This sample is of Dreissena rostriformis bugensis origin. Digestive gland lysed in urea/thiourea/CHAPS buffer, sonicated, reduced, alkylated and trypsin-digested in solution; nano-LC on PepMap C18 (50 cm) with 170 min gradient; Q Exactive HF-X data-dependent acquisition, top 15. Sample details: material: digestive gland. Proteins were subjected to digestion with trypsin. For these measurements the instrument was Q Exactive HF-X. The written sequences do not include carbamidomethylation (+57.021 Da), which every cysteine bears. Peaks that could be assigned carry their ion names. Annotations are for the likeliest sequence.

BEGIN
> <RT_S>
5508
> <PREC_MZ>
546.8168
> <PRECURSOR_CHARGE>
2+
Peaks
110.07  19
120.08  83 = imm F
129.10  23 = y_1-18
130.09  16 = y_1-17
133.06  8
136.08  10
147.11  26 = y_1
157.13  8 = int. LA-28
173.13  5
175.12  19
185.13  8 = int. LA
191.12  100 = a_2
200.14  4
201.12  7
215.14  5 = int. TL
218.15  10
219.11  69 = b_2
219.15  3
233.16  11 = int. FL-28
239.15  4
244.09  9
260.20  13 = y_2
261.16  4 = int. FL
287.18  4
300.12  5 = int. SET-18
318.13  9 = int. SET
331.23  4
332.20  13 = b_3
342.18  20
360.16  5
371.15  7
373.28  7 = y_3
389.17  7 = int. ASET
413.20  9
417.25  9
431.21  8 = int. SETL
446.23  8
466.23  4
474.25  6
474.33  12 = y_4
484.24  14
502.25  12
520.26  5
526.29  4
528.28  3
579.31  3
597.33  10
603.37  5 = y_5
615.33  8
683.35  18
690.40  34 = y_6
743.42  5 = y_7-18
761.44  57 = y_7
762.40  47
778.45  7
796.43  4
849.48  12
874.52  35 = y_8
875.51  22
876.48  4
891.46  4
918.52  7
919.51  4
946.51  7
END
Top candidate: AFLASETLIK (firm)
Elemental formula: C51H85N11O15
Calculated monoisotopic mass: 1091.6227 Da
Mass error: -3.3 ppm
Cleavages seen: 8 of 9
Protein match: Ribosomal protein (DPMN_054621, A0A9D4CQ79)
Residues: 104-113
Precursor neutral mass: 1091.619 Da